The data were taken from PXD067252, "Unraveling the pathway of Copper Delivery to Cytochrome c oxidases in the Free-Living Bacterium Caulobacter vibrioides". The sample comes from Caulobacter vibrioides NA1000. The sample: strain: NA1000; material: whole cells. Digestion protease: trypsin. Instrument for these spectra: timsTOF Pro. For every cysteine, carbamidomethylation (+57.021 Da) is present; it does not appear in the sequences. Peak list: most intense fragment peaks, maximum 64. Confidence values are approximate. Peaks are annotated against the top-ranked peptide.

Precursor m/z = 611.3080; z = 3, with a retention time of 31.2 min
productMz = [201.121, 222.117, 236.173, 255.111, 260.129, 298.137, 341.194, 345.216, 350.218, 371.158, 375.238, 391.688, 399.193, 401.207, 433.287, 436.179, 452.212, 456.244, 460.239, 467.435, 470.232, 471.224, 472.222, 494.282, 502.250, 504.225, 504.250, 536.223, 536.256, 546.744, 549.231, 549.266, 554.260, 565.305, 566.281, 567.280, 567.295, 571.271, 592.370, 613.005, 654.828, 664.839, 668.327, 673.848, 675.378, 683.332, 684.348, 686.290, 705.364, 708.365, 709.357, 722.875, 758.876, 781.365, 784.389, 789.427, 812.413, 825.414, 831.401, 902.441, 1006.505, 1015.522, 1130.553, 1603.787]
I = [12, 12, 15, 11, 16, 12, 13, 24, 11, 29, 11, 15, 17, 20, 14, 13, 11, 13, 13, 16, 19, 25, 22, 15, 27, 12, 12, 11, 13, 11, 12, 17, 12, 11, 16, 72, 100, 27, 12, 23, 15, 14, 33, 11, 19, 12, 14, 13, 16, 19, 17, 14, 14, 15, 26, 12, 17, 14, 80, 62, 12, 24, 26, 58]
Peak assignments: 341.194 (y3); 470.232 (y4); 567.295 (y5); 668.327 (y6); 831.401 (y7); 902.441 (y8); 1015.522 (y9); 1130.553 (y10); 708.365 (y13 2+); 758.876 (y14 2+); 1603.787 (y15); 298.137 (b3-H2O); 399.193 (b4-H2O); 684.348 (b7-H2O); 201.121 (a2); 401.207 (int(AITD))
Proposed peptides: {"VESTAITDIAYTPEHGK": "high, 99%"}
Modified residues: none | Molecular formula: C80H126N20O29 | Backbone bonds with an ion: 11 of 16